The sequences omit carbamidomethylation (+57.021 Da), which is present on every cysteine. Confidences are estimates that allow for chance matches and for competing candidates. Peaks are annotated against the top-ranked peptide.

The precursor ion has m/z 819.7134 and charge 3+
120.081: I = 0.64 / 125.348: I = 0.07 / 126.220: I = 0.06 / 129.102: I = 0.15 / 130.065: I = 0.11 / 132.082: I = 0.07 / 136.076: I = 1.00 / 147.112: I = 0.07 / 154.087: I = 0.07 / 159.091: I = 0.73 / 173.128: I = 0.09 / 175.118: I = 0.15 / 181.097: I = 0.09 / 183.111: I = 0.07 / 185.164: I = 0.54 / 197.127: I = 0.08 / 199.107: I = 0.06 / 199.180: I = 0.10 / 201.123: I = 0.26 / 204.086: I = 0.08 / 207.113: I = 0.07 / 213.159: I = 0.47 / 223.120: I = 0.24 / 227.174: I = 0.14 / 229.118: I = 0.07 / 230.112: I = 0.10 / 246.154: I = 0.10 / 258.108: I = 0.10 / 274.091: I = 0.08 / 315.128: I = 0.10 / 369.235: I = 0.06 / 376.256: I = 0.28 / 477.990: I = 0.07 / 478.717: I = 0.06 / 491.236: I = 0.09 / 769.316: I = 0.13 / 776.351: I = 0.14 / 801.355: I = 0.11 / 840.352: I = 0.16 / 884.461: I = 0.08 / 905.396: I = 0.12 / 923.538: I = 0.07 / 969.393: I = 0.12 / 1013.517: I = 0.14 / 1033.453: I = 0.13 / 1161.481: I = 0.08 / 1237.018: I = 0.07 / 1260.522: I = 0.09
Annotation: imm(Y) 136.076; y1 175.118; a2 185.164; b2 213.159; y2 246.154; y4 491.236; y6 769.316; y7-CH4SO 776.351; y7 840.352; b8 884.461; y8-CH4SO 905.396; y8 969.393; b9 1013.517; y9-CH4SO 1033.453; y10 1260.522
Best match: LVVTQEDVELAYQEAMM(+15.99)NMAR [weak]; alternatively LVVTQEDVELAYQEAM(+15.99)MNMAR [weak]
The doubt is over which residue is modified.
Protein match: Selenide, water dikinase 1 (Sephs1, Q8BH69); Protein's organism: Mus musculus; Neutral mass: 2456.118 Da

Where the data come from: organism=Mus musculus. enzyme=trypsin. Acquired on Q Exactive HF with HCD.